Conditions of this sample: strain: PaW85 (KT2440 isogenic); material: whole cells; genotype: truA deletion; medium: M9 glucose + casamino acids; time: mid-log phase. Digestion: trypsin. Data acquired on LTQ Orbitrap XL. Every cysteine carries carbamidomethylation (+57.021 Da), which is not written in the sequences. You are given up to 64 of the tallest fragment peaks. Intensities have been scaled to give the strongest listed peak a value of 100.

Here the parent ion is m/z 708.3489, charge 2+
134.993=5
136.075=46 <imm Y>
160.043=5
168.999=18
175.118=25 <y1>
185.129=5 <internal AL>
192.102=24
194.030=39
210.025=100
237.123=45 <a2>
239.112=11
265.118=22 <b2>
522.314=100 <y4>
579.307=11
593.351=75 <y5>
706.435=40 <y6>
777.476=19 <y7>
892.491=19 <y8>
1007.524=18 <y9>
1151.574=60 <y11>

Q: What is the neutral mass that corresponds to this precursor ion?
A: Taking the proton mass 1.00728 off the m/z and then multiplying by 2 gives 1414.683 Da.

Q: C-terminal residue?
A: Arginine [R].

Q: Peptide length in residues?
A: 13 residues long.

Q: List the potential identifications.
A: YTGSDDALAPLHR (prob. 99%)